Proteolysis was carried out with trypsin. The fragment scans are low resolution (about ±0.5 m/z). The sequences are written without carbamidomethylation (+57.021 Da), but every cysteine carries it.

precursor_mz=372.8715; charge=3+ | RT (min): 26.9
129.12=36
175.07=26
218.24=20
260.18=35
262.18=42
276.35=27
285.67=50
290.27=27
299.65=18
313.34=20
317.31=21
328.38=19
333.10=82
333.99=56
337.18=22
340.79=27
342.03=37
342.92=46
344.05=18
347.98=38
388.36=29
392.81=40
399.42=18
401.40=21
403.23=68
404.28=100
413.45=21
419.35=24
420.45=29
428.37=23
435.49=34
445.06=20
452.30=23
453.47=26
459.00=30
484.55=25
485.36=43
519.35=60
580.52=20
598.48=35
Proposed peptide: KIADGLDAASR, 99%
PTMs: none
Theoretical neutral mass: 1115.5935 Da
Precursor error: -0.7 ppm
Neutral mass: 1115.593 Da
Residues the ladder does not order: K1-A3, D4-G5
Peak identities:
129.12=36 (unassigned)
175.07=26 (y1)
218.24=20 (unassigned)
260.18=35 (y5++)
262.18=42 (y2)
276.35=27 (unassigned)
285.67=50 (unassigned)
290.27=27 (unassigned)
299.65=18 (b6++)
313.34=20 (b3)
317.31=21 (unassigned)
328.38=19 (unassigned)
333.10=82 (y3)
333.99=56 (unassigned)
337.18=22 (unassigned)
340.79=27 (unassigned)
342.03=37 (unassigned)
342.92=46 (unassigned)
344.05=18 (unassigned)
347.98=38 (unassigned)
388.36=29 (unassigned)
392.81=40 (b8++)
399.42=18 (unassigned)
401.40=21 (unassigned)
403.23=68 (unassigned)
404.28=100 (y4)
413.45=21 (unassigned)
419.35=24 (b9-H2O++)
420.45=29 (unassigned)
428.37=23 (b4 or b9++)
435.49=34 (unassigned)
445.06=20 (unassigned)
452.30=23 (unassigned)
453.47=26 (unassigned)
459.00=30 (unassigned)
484.55=25 (unassigned)
485.36=43 (b5)
519.35=60 (y5)
580.52=20 (unassigned)
598.48=35 (b6)